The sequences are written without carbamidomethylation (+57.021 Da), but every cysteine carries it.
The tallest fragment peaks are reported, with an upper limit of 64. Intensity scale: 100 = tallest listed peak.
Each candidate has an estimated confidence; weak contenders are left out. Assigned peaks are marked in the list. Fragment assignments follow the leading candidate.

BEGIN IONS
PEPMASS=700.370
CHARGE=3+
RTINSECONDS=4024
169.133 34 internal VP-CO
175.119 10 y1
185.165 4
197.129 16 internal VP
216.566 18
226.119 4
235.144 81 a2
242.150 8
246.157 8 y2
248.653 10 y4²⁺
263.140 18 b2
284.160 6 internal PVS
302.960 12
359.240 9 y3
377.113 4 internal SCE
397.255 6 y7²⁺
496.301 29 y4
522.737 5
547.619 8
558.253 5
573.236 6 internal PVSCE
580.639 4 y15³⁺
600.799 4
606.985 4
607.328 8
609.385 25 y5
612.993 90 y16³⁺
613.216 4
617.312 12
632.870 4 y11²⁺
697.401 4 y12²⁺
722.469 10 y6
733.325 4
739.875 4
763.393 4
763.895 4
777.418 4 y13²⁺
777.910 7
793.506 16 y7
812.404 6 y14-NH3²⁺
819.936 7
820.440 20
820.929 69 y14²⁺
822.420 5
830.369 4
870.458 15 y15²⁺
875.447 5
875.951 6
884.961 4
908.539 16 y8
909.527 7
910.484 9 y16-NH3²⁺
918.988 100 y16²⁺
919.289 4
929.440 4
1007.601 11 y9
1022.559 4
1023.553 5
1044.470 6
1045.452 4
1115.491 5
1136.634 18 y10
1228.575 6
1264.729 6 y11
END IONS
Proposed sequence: YVPVSCEKEVDALLHLAR
Reliability: almost certain, 99%
Mods: only the fixed ones
Chemical formula: C93H151N25O28S
Calculated monoisotopic mass: 2098.0881 Da
Backbone bonds with an ion: 16 of 17
Organism: Homo sapiens
Neutral mass: 2098.088 Da

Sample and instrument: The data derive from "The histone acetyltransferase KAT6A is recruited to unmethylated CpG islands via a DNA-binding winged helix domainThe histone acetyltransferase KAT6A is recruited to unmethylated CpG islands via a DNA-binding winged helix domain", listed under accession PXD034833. Origin (species): Homo sapiens. Recorded for this sample: strain: HEK293; material: cells; extract: FLAG immunoprecipitation. Digestion: trypsin. Acquisition details: instrument Q Exactive HF, fragmentation HCD.